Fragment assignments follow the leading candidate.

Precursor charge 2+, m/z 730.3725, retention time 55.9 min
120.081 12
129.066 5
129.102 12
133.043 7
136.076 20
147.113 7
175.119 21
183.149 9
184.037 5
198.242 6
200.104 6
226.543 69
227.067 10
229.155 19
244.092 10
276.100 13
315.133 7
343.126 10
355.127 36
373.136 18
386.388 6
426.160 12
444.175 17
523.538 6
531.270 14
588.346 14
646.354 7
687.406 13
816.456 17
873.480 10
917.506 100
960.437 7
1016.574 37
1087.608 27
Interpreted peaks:
ion	m/z
y1	175.119
y5	588.346
y7	816.456
y8	917.506
y9	1016.574
y10	1087.608
b3	373.136
b4	444.175
b2-H2O	227.067
b3-H2O	355.127
b4-H2O	426.160
int. QA	200.104
int. DQ	244.092
Likeliest peptide: EDQAVTEVTNVVR
Estimated confidence: secure, 99%
Close rivals: none found
Molecular formula: C60H102N18O24 | Precursor mass error: -0.7 ppm | Cleavages seen: 6 of 12 | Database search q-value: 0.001 | Taxon: Fervidobacterium changbaicum | Order taken from the database: E1-Q3, E7-V8, T9-V12

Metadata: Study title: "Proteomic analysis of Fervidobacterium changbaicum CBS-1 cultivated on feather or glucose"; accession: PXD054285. Material from Fervidobacterium changbaicum was analysed. Sample conditions: strain: CBS-1; genome: CP026721. Enzyme: trypsin. Analysis was carried out on Orbitrap Exploris 480.